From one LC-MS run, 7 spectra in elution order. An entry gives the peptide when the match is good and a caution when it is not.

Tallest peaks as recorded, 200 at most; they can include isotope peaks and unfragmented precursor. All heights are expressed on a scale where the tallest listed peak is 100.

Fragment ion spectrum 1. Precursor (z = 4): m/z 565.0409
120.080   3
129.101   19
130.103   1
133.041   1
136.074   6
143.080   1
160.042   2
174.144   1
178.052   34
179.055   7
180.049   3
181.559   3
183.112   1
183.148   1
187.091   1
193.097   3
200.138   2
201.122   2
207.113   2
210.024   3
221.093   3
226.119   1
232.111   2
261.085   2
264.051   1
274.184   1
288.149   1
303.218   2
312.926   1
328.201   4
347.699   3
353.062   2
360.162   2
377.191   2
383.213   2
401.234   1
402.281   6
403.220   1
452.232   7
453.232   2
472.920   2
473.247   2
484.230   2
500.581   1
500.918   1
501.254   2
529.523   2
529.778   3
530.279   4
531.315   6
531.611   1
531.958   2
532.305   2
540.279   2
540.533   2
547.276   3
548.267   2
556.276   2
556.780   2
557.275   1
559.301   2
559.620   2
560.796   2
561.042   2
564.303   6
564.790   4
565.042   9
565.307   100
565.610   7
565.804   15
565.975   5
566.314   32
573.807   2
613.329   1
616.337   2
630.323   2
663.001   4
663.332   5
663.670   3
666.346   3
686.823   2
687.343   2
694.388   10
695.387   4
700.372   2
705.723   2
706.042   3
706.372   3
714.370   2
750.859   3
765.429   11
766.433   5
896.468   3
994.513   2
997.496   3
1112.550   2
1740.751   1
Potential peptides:
1) AAKMEVKKC[Carbamidomethyl]VDTMAYEKRV (prob. 0.99)
PTMs: carbamidomethylation on C9 | Explained intensity: 22% | Protein: Secretoglobin family 1D member 1 (SCGB1D1, O95968) | Residues the ladder does not order: M4-V6, K8-V10, R18-V19
Labelled peaks: Imm-Y at 136.074 | b2 at 143.080 | b4-17(2+) at 193.097 | y2 at 274.184 | y5(2+) at 347.699 | y6(2+) at 383.213 | y3 at 402.281 | y12(3+) at 500.581 | y12(3+) M+1 at 500.918 | y12(3+) M+2 at 501.254 | y17(4+) at 529.523 | y17(4+) M+1 at 529.778 | y4 at 531.315 | y9-17(2+) at 548.267 | prec-17(4+) at 560.796 | prec-17(4+) M+1 at 561.042 | prec(4+) at 565.042 | b6 at 630.323 | y16(3+) at 663.001 | y16(3+) M+1 at 663.332 | y16(3+) M+2 at 663.670 | y5 at 694.388 | y5 M+1 at 695.387 | y6 at 765.429 | y6 M+1 at 766.433 | y7 at 896.468 | y8 at 997.496 | y9 at 1112.550

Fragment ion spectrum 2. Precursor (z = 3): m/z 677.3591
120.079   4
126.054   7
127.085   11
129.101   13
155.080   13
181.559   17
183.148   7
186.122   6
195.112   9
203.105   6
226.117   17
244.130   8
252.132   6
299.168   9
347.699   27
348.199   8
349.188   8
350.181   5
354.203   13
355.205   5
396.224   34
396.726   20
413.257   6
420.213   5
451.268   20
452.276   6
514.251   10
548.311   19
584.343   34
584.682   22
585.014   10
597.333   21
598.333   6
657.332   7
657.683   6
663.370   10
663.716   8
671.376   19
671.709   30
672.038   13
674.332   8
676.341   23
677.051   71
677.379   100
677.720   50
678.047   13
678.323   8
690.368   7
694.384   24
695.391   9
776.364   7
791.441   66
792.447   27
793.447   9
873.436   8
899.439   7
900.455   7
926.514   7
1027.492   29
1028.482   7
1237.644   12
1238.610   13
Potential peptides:
1) KHYDLKQPTQPPPLPAAE (prob. 0.60)
Labelled peaks: y6 at 597.333 | y6 M+1 at 598.333 | b5 at 657.332 | y7 at 694.384 | y7 M+1 at 695.391 | y8 at 791.441 | y8 M+1 at 792.447 | y8 M+2 at 793.447
Looks chimeric with: GPPPPGGNPQQPLPPPAGKPQ (3+, m/z 676.69): b2 at 155.080 | y2 at 244.130 | b3 at 252.132 | b4 at 349.188 | b10 at 899.439 | b11 at 1027.492

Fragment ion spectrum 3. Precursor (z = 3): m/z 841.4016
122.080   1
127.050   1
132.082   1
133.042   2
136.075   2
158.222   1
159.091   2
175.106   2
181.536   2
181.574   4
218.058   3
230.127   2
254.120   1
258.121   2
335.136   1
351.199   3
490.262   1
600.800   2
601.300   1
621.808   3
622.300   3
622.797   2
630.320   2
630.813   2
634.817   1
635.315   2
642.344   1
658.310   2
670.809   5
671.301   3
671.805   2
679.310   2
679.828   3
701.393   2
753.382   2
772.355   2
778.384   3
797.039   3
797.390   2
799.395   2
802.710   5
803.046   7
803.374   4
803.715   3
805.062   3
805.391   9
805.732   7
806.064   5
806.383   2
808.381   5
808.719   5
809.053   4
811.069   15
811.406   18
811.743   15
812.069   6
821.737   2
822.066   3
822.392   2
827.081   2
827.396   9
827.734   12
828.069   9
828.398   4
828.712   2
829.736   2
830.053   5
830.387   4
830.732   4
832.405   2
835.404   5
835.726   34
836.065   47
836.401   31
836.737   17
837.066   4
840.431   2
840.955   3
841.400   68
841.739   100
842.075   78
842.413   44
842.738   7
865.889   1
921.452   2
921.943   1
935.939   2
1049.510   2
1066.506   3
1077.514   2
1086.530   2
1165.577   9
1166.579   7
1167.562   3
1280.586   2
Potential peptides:
1) AWRNRC[Carbamidomethyl]QNRDVRQYVQGC[Carbamidomethyl]GV (prob. 0.90)
PTMs: carbamidomethylation on C6 and carbamidomethylation on C18 | Explained intensity: 64% | Protein: Lysozyme C (LYZ, P61626) | Residues the ladder does not order: A1-W2, R3-R9, R12-G17, G19-V20
Labelled peaks: Imm-C(cam) at 133.042 | Imm-Y at 136.075 | Imm-W at 159.091 | y2 at 175.106 | a2 at 230.127 | b2 at 258.121 | y3 at 335.136 | b9(2+) at 621.808 | b10-17(2+) at 670.809 | b10(2+) at 679.310 | prec-18(3+) at 835.404 | prec-17(3+) at 835.726 | prec-17(3+) M+1 at 836.065 | prec-17(3+) M+2 at 836.401 | prec-17(3+) M+3 at 836.737 | prec(3+) at 841.400 | prec(3+) M+1 at 841.739 | prec(3+) M+2 at 842.075 | prec(3+) M+3 at 842.413 | y9 at 1066.506 | y10 at 1165.577 | y10 M+1 at 1166.579 | y11 at 1280.586

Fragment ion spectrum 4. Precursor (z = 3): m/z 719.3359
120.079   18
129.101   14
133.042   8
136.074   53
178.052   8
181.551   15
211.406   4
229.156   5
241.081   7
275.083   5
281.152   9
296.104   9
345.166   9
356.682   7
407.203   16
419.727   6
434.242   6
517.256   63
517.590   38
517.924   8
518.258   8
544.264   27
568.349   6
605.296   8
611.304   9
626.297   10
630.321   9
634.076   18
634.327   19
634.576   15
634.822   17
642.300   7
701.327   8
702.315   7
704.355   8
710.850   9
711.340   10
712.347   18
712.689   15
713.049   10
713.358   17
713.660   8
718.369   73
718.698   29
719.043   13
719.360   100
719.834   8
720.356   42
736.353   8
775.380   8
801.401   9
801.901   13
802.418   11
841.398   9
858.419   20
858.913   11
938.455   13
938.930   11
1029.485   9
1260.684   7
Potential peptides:
1) YSRHPAENGKSNFLNC[Carbamidomethyl]YV (prob. 0.90)
PTMs: carbamidomethylation on C16 | Explained intensity: 24% | Protein: Beta-2-microglobulin (B2M, P61769) | Residues the ladder does not order: Y1-R3, P5-A6, N8-L14, Y17-V18
Labelled peaks: Imm-F at 120.079 | Imm-C(cam) at 133.042 | Imm-Y at 136.074 | y2 at 281.152 | b6(2+) at 356.682 | b3 at 407.203 | b4 at 544.264 | b11-18(2+) at 605.296 | b6 at 712.347 | prec-17(3+) at 713.660 | b13-17(2+) at 736.353 | b14(2+) at 801.401 | b14(2+) M+1 at 801.901 | b7 at 841.398 | b15(2+) at 858.419

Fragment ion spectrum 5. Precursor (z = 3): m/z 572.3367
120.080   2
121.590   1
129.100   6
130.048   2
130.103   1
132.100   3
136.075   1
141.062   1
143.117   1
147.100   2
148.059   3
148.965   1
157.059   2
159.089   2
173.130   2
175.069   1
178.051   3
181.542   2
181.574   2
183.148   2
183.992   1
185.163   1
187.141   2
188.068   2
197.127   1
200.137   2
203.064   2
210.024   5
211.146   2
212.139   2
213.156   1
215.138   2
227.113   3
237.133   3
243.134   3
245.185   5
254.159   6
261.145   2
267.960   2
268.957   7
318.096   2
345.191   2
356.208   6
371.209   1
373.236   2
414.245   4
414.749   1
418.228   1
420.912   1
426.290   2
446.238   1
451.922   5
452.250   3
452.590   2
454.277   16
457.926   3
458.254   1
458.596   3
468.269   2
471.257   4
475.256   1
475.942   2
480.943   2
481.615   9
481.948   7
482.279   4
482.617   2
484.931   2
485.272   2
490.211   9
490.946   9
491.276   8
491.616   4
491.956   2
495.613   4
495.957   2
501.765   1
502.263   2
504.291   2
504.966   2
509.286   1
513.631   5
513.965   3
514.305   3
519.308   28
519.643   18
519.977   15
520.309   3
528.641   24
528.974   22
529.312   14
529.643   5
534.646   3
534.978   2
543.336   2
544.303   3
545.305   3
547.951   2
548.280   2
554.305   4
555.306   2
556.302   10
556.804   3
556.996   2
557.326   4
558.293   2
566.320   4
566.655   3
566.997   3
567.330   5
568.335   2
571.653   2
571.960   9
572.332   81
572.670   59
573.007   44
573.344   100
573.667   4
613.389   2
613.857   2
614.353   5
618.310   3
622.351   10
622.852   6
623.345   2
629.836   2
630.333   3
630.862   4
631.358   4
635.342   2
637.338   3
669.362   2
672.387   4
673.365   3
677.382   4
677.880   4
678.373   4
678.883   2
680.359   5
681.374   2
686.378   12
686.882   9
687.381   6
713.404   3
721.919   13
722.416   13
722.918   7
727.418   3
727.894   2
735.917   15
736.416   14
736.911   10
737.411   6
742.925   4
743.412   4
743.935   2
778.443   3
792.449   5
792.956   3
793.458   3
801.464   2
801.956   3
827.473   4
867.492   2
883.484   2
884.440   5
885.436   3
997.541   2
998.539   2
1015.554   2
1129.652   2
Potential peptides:
1) SRMDKVERLKQVLL (prob. 0.99)
PTMs: none | Explained intensity: 14% | Protein: Lactotransferrin (LTF, P02788) | Residues the ladder does not order: S1-D4, V6-R8
Labelled peaks: y1 at 132.100 | b2-17 at 227.113 | y2 at 245.185 | b4 at 490.211 | b8(2+) at 501.765 | b9(2+) at 558.293 | b5 at 618.310 | b10(2+) at 622.351 | b10(2+) M+1 at 622.852 | b11-18(2+) at 677.382 | b11-18(2+) M+1 at 677.880 | b11(2+) at 686.378 | b11(2+) M+1 at 686.882 | b11(2+) M+2 at 687.381 | y12-18(2+) at 727.418 | b12(2+) at 735.917 | b12(2+) M+1 at 736.416 | b12(2+) M+2 at 736.911 | b12(2+) M+3 at 737.411 | b13(2+) at 792.449 | b13(2+) M+1 at 792.956 | b13(2+) M+2 at 793.458

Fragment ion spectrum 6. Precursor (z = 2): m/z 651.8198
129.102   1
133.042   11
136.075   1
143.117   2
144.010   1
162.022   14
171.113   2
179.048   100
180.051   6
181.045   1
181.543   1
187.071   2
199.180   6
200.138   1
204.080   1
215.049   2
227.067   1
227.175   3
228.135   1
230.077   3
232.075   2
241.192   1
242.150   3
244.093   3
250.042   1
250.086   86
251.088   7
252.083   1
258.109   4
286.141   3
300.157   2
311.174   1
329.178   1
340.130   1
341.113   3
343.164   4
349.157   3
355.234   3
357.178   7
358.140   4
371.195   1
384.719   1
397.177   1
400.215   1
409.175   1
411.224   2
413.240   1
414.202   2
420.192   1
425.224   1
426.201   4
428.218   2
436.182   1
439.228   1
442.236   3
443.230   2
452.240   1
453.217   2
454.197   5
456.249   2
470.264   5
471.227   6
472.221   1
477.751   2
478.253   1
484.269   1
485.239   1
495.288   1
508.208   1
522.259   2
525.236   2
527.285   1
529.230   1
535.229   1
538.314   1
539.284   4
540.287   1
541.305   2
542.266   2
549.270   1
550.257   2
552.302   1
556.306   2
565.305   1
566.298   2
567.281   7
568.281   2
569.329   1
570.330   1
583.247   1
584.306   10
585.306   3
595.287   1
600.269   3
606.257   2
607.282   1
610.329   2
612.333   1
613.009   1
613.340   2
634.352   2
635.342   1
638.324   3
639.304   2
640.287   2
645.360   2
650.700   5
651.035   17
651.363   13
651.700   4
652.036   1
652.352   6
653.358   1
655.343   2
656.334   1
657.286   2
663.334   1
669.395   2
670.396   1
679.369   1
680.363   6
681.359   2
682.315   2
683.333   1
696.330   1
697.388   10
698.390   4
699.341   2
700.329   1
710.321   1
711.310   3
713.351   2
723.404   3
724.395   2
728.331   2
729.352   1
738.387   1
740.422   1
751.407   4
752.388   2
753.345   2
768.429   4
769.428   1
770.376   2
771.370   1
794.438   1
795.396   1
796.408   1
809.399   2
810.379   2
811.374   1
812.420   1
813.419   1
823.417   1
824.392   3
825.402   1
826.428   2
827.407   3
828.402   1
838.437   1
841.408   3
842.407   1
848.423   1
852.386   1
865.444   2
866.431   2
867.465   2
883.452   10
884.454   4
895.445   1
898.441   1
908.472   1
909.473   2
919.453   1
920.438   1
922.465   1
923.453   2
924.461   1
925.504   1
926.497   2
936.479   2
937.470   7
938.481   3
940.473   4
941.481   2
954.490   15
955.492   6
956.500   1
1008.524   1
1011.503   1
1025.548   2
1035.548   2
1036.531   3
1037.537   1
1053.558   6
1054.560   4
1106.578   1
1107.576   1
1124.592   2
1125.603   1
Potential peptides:
1) LLQDNIADAVAC[Carbamidomethyl] (prob. 0.99)
PTMs: carbamidomethylation on C12 | Explained intensity: 61% | Protein: Lysozyme C (LYZ, P61626) | Residues the ladder does not order: none
Labelled peaks: Imm-C(cam) at 133.042 | internal AV-28 at 143.117 | internal AV at 171.113 | y1 at 179.048 | y1 M+1 at 180.051 | internal AD at 187.071 | a2 at 199.180 | internal NI-28 at 200.138 | b2 at 227.175 | internal NI at 228.135 | internal DN at 230.077 | y2-18 at 232.075 | internal LQ at 242.150 | internal QD at 244.093 | y2 at 250.086 | y2 M+1 at 251.088 | internal ADA at 258.109 | internal DAV at 286.141 | internal IAD at 300.157 | internal DNI at 343.164 | y3 at 349.157 | b3 at 355.234 | internal LQD at 357.178 | internal IADA at 371.195 | y4 at 420.192 | b4 at 470.264 | a5 at 556.306 | b5-18 at 566.298 | b5-17 at 567.281 | b5-17 M+1 at 568.281 | b5 at 584.306 | b5 M+1 at 585.306 | y6 at 606.257 | a6 at 669.395 | a6 M+1 at 670.396 | b6-18 at 679.369 | b6-17 at 680.363 | b6 at 697.388 | b6 M+1 at 698.390 | b7-17 at 751.407 | b7 at 768.429 | b7 M+1 at 769.428 | b8-18 at 865.444 | b8-17 at 866.431 | b8 at 883.452 | b8 M+1 at 884.454 | a9 at 926.497 | b9-18 at 936.479 | b9-17 at 937.470 | b9-17 M+1 at 938.481 | b9 at 954.490 | b9 M+1 at 955.492 | b9 M+2 at 956.500 | b10-18 at 1035.548 | b10-17 at 1036.531 | b10-17 M+1 at 1037.537 | b10 at 1053.558 | b10 M+1 at 1054.560 | b11-18 at 1106.578 | b11-17 at 1107.576 | b11 at 1124.592 | b11 M+1 at 1125.603

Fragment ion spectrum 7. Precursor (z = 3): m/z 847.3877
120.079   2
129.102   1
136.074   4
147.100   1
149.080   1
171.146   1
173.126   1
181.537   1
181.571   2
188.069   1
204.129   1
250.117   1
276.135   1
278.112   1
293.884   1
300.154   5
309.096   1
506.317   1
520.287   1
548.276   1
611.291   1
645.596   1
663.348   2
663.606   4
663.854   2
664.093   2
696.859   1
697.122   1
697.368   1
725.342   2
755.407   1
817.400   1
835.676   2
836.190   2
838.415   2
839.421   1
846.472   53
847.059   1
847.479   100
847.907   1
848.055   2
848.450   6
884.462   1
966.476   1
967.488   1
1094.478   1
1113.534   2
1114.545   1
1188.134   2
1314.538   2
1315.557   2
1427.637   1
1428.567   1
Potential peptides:
1) NYNAGDRSTDYGIFQINSRYW (prob. 0.90)
PTMs: none | Explained intensity: 10% | Protein: Lysozyme C (LYZ, P61626) | Residues the ladder does not order: N1-Y2, N3-G12, S18-W21
Labelled peaks: Imm-F at 120.079 | Imm-Y at 136.074 | a2 at 250.117 | b2 at 278.112 | y8-18(2+) at 548.276 | y4 at 611.291 | y5 at 725.342 | y6 at 838.415 | y6 M+1 at 839.421 | y7 at 966.476 | y8 at 1113.534 | y8 M+1 at 1114.545 | b12 at 1314.538 | b13 at 1427.637

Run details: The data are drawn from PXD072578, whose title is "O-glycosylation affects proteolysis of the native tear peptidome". The sample material stems from Homo sapiens. Endogenous (native) tear fluid peptides were profiled to characterise circulating O-glycopeptides and how O-glycan proximity affects proteolytic cleavage. Tear fluid from two individual donors and one pooled sample was analysed label-free without enzymatic digestion. Recorded for this sample: material: tear fluid; extract: endogenous peptides (10 kDa filtrate). These peptides were analyzed without prior protease digestion. Fragmentation: HCD; instrument: Orbitrap Eclipse.